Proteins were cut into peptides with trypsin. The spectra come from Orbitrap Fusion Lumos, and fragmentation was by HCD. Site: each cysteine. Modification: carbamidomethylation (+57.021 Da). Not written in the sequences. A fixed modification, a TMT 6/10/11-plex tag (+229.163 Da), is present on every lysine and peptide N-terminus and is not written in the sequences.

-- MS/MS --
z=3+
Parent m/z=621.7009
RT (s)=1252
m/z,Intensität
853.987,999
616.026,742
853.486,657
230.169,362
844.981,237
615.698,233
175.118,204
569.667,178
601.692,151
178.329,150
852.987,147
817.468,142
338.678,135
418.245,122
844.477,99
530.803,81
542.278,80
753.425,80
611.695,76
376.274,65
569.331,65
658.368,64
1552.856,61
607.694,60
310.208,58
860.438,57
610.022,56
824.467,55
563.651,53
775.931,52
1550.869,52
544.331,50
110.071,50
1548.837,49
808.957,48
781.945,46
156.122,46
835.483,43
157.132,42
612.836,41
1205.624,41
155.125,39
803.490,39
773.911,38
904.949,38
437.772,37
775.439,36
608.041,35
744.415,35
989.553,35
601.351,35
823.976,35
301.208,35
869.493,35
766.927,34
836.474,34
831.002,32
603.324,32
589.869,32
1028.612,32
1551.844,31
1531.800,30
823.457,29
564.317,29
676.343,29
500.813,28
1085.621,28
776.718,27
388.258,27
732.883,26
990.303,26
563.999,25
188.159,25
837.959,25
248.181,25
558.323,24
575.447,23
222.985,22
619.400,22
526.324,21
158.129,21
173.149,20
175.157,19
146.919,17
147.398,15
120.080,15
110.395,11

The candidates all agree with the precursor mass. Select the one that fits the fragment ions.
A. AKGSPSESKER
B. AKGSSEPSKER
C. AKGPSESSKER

Answer: C (AKGPSESSKER).

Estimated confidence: 90%
Matched peaks: {"y1 +R": 175.118, "y5": 835.483, "y5^2": 418.245, "y9": 1205.624, "y9^2": 603.324, "y10^2 +K": 781.945, "b1 +A": 301.208, "b6": 1028.612, "b7^2 +S": 558.323, "b10^2 +SKE": 844.981, "y5-H2O": 817.468, "b10-NH3^2": 836.474, "precursor-H2O^3": 615.698, "precursor-NH3^3": 616.026, "whole tag": 230.169}